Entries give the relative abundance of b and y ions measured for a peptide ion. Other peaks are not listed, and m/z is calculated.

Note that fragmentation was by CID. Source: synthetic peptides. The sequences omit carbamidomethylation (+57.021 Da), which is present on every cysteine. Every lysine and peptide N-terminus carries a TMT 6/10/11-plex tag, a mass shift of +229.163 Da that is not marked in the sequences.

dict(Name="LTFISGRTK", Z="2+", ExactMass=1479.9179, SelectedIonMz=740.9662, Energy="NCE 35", peakList={343.254: (43, "b1"), 376.276: (54, "y1"), 444.302: (26, "b2"), 477.323: (29, "y2"), 502.808: (12, "b7^2"), 519.319: (9, "y7^2"), 553.332: (8, "b8^2"), 569.843: (9, "y8^2"), 591.370: (38, "b3"), 633.424: (11, "y3"), 690.446: (42, "y4"), 704.454: (51, "b4"), 777.478: (52, "y5"), 791.486: (17, "b5"), 848.508: (6, "b6"), 890.562: (35, "y6"), 1004.609: (17, "b7"), 1037.630: (40, "y7"), 1105.657: (14, "b8"), 1138.678: (100, "y8")})

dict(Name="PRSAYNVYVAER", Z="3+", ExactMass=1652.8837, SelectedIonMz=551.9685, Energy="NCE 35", peakList={175.119: (20, "y1"), 242.166: (8, "b2^2"), 285.682: (5, "b3^2"), 304.162: (5, "y2"), 321.200: (2, "b4^2"), 375.199: (25, "y3"), 402.732: (8, "b5^2"), 459.753: (60, "b6^2"), 474.267: (50, "y4"), 483.324: (5, "b2"), 507.256: (22, "y8^2"), 509.288: (65, "b7^2"), 570.356: (2, "b3"), 586.291: (2, "y10^2"), 590.819: (100, "b8^2"), 637.330: (88, "y5"), 640.353: (73, "b9^2"), 641.393: (15, "b4"), 675.872: (62, "b10^2"), 736.399: (22, "y6"), 740.393: (70, "b11^2"), 804.457: (5, "b5"), 850.442: (12, "y7"), 918.500: (20, "b6"), 1017.568: (15, "b7"), 1180.631: (5, "b8")})

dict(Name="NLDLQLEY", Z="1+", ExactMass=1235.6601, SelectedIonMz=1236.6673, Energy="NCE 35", peakList={457.297: (6, "b2"), 572.324: (51, "b3"), 685.408: (22, "b4"), 813.467: (67, "b5"), 926.551: (54, "b6"), 1055.593: (100, "b7")})

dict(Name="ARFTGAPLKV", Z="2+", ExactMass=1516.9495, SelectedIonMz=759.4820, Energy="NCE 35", peakList={301.207: (3, "b1"), 457.308: (8, "b2"), 457.797: (10, "y7^2"), 475.344: (14, "y2"), 531.331: (2, "y8^2"), 588.428: (4, "y3"), 604.377: (2, "b3"), 609.382: (5, "y9^2"), 685.481: (29, "y4"), 700.943: (100, "b9^2"), 705.424: (3, "b4"), 813.540: (6, "y6"), 833.483: (15, "b6"), 914.587: (8, "y7"), 930.536: (1, "b7"), 1043.620: (9, "b8"), 1061.656: (18, "y8"), 1217.757: (1, "y9")})